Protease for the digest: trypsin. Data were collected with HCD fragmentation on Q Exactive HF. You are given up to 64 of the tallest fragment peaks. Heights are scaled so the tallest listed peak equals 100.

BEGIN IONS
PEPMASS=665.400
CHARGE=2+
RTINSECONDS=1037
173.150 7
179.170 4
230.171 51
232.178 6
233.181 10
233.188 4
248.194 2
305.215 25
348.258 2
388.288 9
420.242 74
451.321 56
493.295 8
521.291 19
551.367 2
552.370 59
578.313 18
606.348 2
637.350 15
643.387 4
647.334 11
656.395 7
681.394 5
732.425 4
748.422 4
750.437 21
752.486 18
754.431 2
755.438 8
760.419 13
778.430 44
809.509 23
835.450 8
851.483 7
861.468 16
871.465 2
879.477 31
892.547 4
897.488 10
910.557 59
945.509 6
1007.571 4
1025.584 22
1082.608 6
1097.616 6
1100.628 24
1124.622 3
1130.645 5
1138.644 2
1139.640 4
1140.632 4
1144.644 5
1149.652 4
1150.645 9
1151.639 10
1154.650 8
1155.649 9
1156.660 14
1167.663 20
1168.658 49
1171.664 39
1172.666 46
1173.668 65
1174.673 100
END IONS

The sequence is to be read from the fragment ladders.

The uncharged mass of the precursor at m/z 665.400 (2+) is 1328.785 Da.

y ladder from the C-terminus, baseline water + proton = 19.018:
y1 451.321: +432.303 = K(+304.21)
y2 552.370: +101.049 = T
y4 752.486: +200.116 = a gap that fits L/I + S, or T + V (order open)
y5 809.509: +57.023 = G
y6 910.557: +101.048 = T
Gap between the last y ion and the whole peptide (MH+): 419.24 = D with the terminal +304.21

b series, N-terminal end first, starting from the mass of a proton (1.007):
b1 420.242: +419.235 = D with the terminal +304.21
b2 521.291: +101.049 = T
b3 578.313: +57.022 = G
b5 778.430: +200.117 = a gap that fits L/I + S, or T + V (order open)
b6 879.477: +101.047 = T
Gap from the last b ion to MH+ - H2O: 432.31 = K(+304.21)

Reading, N- to C-terminus: (tmtpro)-DTG{200.117}TK(tmtpro) (unresolved stretches are given as masses).

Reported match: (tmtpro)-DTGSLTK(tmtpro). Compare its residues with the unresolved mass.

The gap of 200.117 is SL, calculated 200.116.
The whole peptide comes to 1328.780 Da, against 1328.785 measured.

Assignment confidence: 98%
Fragment assignments:
intact tag 305.215
b1 420.242
y1 451.321
a2 493.295
b2 521.291
y2 552.370
b3 578.313
b4-H2O 647.334
parent-H2O(2+) 656.395
a5 750.437
y4 752.486
b5-H2O 760.419
b5 778.430
y5 809.509
a6 851.483
b6-H2O 861.468
b6 879.477
y6-H2O 892.547
y6 910.557